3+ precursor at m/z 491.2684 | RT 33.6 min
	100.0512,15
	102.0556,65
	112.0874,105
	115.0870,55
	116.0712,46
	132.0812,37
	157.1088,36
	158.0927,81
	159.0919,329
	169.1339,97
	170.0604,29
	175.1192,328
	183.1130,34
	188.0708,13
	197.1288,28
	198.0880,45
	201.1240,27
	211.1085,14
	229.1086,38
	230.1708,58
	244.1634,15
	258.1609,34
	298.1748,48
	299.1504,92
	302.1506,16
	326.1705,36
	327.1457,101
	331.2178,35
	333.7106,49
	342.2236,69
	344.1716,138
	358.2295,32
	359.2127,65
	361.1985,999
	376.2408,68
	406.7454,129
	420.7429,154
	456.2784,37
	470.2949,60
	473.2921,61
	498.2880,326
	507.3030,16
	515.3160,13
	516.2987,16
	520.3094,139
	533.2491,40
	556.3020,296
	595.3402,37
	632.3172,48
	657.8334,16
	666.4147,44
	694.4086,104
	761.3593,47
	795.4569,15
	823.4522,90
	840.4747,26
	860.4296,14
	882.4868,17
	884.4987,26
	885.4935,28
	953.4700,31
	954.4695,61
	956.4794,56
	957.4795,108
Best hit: [TMT6plex]-ERPVEVGDWR
Confidence in the match: 99%
Also possible: none
Formula: C62[13C]4H103N18[15N]O19; Theoretical neutral mass: 1470.7782 Da; Precursor error: +3.5 ppm; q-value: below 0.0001; Protein's organism: Mus musculus; Neutral mass: 1470.783 Da
Matched peaks: {"175.1192": "y1 +R", "361.1985": "y2 +W", "533.2491": "y4 +GD", "632.3172": "y5 +V", "761.3593": "y6 +E", "860.4296": "y7 +V", "957.4795": "y8 +P", "359.2127": "b1 +[TMT6plex]-E", "515.3160": "b2 +R", "258.1609": "b2 2+", "840.4747": "b5 +PVE", "420.7429": "b5 2+", "556.3020": "b8 2+ +VGD", "157.1088": "y1-H2O", "158.0927": "y1-NH3", "344.1716": "y2-NH3", "498.2880": "b2-NH3", "595.3402": "b3-NH3", "298.1748": "b3-NH3 2+", "694.4086": "b4-NH3", "823.4522": "b5-NH3", "331.2178": "a1", "169.1339": "int PV-CO", "197.1288": "int PV", "326.1705": "int PVE", "102.0556": "imm(E)", "112.0874": "imm(R-NH3)", "159.0919": "imm(W)", "230.1708": "cleaved tag"}

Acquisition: The material is from Mus musculus. Conditions of this sample: material: skeletal muscle. The sample was digested using trypsin. MS used: Q Exactive HF.